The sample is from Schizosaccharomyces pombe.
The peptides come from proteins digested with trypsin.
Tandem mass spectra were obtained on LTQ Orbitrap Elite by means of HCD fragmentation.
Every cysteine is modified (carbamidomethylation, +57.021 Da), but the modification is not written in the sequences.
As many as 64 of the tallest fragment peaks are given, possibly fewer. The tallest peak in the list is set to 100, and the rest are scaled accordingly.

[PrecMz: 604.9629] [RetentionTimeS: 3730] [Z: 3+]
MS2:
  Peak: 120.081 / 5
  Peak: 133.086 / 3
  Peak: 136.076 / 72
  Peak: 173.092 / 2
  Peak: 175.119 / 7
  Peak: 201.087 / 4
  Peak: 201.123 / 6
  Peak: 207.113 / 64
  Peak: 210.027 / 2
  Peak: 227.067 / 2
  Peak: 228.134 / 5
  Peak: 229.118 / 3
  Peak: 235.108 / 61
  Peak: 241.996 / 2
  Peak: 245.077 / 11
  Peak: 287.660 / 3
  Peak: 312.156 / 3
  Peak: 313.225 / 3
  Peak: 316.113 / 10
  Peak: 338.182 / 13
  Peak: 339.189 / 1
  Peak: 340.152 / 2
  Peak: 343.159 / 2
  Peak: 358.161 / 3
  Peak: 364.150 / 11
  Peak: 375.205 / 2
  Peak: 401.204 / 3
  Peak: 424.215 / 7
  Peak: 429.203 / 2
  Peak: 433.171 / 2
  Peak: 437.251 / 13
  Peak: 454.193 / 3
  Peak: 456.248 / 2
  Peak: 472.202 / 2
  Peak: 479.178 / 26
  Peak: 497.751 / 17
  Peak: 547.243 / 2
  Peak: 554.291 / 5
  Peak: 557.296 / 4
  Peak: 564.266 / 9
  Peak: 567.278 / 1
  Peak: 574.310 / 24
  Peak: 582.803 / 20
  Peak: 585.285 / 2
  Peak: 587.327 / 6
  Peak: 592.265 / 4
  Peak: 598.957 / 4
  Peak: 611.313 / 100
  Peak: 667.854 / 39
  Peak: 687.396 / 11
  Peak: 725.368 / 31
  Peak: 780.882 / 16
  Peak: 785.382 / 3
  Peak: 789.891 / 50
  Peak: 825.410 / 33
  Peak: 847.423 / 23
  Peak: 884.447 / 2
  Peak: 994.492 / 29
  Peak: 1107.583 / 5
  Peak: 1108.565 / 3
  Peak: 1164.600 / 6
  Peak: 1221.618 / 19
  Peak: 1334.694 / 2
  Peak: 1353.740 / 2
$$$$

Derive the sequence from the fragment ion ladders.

The precursor appears at m/z 604.9629 with charge 3+; its neutral mass is 1811.867 Da.

y ions in order from the C-terminus, measured from water plus a proton (19.018):
y1 175.119: +156.101 = R
y2 338.182: +163.063 = Y
y3 437.251: +99.069 = V
y4 574.310: +137.059 = H
y5 687.396: +113.086 = L/I
y6 847.423: +160.027 = C(+57.02)
y7 994.492: +147.069 = F
y8 1107.583: +113.091 = L/I
y9 1164.600: +57.017 = G
y10 1221.618: +57.018 = G
y11 1334.694: +113.076 = L/I
Taking the last y ion from MH+ leaves 478.18 = a gap of unknown composition

Stepping through the b ions from the N-terminus, beginning from a proton (1.007):
b2 235.108: +234.101 = perhaps A + Y, or F + S, or H + P (order unknown)
b3 364.150: +129.042 = E
b4 479.178: +115.028 = D
b5 592.265: +113.087 = L/I

Sequence with mass gaps: [gap 234.101]EDLGGLFCLHVYR. Each L may be isoleucine.

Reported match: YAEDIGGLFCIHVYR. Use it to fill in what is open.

YA accounts for the 234.101 gap (calc. 234.100).
The whole peptide comes to 1811.866 Da, against 1811.867 measured.

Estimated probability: 99%
Peaks accounted for: 120.081 [imm F], 136.076 [imm Y], 173.092 [int AE-CO], 175.119 [y1], 201.087 [int AE], 201.123 [int DI-CO], 207.113 [a2], 227.067 [int ED-H2O], 228.134 [int IGG], 229.118 [int DI], 235.108 [b2], 245.077 [int ED], 287.660 [y4²⁺], 316.113 [int AED], 338.182 [y2], 340.152 [int EDI-H2O], 343.159 [int DIGG], 358.161 [int EDI], 364.150 [b3], 375.205 [int GGLF], 424.215 [y6²⁺], 437.251 [y3], 479.178 [b4], 497.751 [y7²⁺], 554.291 [y8²⁺], 564.266 [a5], 574.310 [y4], 582.803 [y9²⁺], 592.265 [b5], 598.957 [precursor-H2O³⁺], 611.313 [y10²⁺], 667.854 [y11²⁺], 687.396 [y5], 725.368 [y12²⁺], 780.882 [y13-H2O²⁺], 789.891 [y13²⁺], 825.410 [y14²⁺], 847.423 [y6], 994.492 [y7], 1107.583 [y8], 1164.600 [y9], 1221.618 [y10], 1334.694 [y11]